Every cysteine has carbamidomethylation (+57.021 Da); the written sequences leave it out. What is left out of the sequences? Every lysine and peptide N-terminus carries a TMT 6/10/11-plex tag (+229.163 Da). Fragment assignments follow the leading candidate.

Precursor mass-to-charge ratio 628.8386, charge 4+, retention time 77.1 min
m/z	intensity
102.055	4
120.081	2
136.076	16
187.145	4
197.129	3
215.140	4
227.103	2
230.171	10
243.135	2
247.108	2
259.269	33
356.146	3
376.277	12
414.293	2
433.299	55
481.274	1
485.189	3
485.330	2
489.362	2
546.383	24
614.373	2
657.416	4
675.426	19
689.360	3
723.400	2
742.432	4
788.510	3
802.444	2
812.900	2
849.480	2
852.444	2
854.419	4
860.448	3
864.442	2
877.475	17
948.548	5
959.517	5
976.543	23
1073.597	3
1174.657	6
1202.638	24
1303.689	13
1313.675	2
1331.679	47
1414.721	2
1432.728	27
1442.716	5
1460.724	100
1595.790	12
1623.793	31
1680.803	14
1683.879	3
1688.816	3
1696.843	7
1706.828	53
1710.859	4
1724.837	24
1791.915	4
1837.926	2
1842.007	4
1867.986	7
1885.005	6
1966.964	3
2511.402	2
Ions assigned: y1 +K (376.277); y2 +G (433.299); y3 +L (546.383); y4 +E (675.426); y5 +I (788.510); b5 (877.475); b6 +V (976.543); b7 +P (1073.597); b8 +E (1202.638); b9 +E (1331.679); b10 +E (1460.724); b11 +Y (1623.793); b12 +T (1724.837); b13 +I (1837.926); b14 +E (1966.964); y4-H2O (657.416); b5-NH3 (860.448); b6-NH3 (959.517); b9-H2O (1313.675); b10-H2O (1442.716); b12-H2O (1706.828); a5 (849.480); a6 (948.548); a9 (1303.689); a10 (1432.728); a11 (1595.790); a12 (1696.843); TI-CO internal (187.145); VP internal (197.129); TI internal (215.140); PE internal (227.103); IE internal (243.135); PEE internal (356.146); PEEE internal (485.189); immonium E (102.055); immonium F (120.081); immonium Y (136.076); intact tag (230.171)
Ranked matches:
* SFRQEVPEEEYTIELGK (almost certain)
Formula: C107[13C]8H180N24[15N]2O36
Calculated mass: 2511.3263 Da
Cleavages seen: 12 of 16
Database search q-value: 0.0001
From protein: Pyruvate dehydrogenase E1 component subunit beta (pdhB, P21882)
Position in protein: 179-195
Protein's organism: Bacillus subtilis
Observed mass: 2511.325 Da

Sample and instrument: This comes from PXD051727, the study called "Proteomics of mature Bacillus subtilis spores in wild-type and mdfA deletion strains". Source species: Bacillus subtilis PY79. Experimental condition: strain: PY79; material: mature spores; extract: high pH reversed-phase peptide fraction; fraction: 3. Digestion of the proteins employed trypsin. Note that the instrument was Orbitrap Fusion.